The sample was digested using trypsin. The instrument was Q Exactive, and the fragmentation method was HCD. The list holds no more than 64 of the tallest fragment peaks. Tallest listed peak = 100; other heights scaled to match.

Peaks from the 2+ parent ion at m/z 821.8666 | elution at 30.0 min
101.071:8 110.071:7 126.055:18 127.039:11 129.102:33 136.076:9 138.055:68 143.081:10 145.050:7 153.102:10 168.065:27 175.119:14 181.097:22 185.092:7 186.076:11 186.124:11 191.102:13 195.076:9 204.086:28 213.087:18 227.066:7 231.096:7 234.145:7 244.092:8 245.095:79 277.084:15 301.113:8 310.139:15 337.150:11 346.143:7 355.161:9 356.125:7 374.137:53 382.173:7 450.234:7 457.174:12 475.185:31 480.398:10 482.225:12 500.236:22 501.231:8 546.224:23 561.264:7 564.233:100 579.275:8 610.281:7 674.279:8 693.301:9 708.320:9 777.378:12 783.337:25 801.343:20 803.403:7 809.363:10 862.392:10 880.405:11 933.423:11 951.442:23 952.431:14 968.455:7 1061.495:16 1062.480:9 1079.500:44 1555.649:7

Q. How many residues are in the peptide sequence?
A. 15 residues long.

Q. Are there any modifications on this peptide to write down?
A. Yes, record oxidation on M12.

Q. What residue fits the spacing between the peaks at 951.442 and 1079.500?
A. Here the gap is 128.058, a match for glutamine (Q) with its residue mass of 128.059.

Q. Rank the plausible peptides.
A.
1. GKYTEETAAQPM[Oxidation]ETA: 0.99

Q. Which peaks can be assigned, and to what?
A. 101.071 is imm(Q), 136.076 is imm(Y), 186.124 is b2+, 191.102 is y2+, 356.125 is internal-PM[Oxidation]E-H2O, 374.137 is internal-PM[Oxidation]E, 450.234 is b4+, 475.185 is internal-PM[Oxidation]ET, 500.236 is y5-CH4SO+, 546.224 is y5-H2O+, 561.264 is b5-H2O+, 564.233 is y5+, 579.275 is b5+, 674.279 is y6-H2O+, 708.320 is b6+, 809.363 is b7+, 862.392 is b8-H2O+, 880.405 is b8+, 933.423 is b9-H2O+, 951.442 is b9+, 1061.495 is b10-H2O+, 1062.480 is b10-NH3+, 1079.500 is b10+

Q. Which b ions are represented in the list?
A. b2, b4, b5, b6, b7, b8, b9 and b10.